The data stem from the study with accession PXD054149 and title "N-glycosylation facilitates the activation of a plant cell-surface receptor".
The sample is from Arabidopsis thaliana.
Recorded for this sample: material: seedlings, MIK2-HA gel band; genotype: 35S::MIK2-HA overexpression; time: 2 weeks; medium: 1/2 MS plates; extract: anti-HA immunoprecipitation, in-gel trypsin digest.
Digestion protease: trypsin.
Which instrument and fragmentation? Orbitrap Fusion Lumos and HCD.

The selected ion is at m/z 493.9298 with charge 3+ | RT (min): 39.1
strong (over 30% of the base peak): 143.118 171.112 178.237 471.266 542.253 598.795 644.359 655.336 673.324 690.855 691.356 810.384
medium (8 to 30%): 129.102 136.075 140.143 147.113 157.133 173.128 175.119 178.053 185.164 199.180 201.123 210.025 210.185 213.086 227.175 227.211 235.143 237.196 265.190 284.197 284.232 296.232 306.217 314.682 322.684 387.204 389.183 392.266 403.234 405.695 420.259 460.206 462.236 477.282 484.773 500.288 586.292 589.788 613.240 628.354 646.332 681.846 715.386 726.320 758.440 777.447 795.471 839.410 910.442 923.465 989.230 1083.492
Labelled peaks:
ion	m/z
y1 +R	175.119
y4 +PQA	471.266
y5 +D	586.292
y6 +S	673.324
y7 +H	810.384
y7^2	405.695
y8 +L	923.465
y8^2	462.236
y9 +C(+57.02)	1083.492
y9^2	542.253
y10^2 +L	598.795
y11^2 +L	655.336
y12^2 +A	690.855
b2 +VA	171.112
b3 +L	284.197
y10-H2O^2	589.788
y11-H2O^2	646.332
y12-H2O^2	681.846
a2	143.118
internal LL-CO	199.180
internal DP	213.086
internal LL	227.175
internal LLC(+57.02)	387.204
internal LLC(+57.02)L	500.288
y12^2 iso1	691.356
What it could be:
* VALLC(+57.02)LHSDPQAR [almost certain, 99%]
PTMs: carbamidomethylation on C5
Elemental formula: C63H106N20O19S
Theoretical neutral mass: 1478.7664 Da
Precursor error: +0.8 ppm
Explained intensity: 59%
Bond coverage: 10 of 12
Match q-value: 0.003
Measured neutral mass: 1478.768 Da
Residues whose order the peaks leave open: P10-A12